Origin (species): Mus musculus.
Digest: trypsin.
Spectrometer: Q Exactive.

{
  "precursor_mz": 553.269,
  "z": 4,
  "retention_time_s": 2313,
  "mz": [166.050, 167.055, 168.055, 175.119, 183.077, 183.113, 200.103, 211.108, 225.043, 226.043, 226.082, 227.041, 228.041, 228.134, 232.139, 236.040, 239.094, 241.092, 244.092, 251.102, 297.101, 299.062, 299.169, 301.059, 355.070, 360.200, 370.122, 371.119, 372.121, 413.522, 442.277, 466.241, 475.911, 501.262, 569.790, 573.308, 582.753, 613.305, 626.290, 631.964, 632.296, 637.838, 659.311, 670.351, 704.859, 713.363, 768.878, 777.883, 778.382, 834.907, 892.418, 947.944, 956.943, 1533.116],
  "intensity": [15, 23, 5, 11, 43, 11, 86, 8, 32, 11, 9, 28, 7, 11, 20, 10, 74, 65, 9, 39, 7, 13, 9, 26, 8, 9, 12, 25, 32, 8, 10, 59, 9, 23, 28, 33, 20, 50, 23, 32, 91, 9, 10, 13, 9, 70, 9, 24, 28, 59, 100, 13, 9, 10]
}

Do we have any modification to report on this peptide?
None to report.

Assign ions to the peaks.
{"175.12": "y1", "232.14": "y2", "501.26": "y8 2+", "569.79": "y9 2+", "613.31": "y10 2+", "713.36": "y12 2+", "475.91": "y12 3+", "777.88": "y13 2+", "834.91": "y14 2+", "892.42": "y15 2+", "200.10": "b2", "299.17": "b3", "768.88": "y13-H2O 2+", "183.08": "b2-NH3", "228.13": "int(QV)", "244.09": "int(QD)", "778.38": "y13 2+ isotope"}

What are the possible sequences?
* AQVQDNESLSHLNREQEGR (0.99)

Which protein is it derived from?
Golgin subfamily A member 2 (Golga2, Q921M4), residues 485 to 503.

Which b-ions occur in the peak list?
b2 and b3.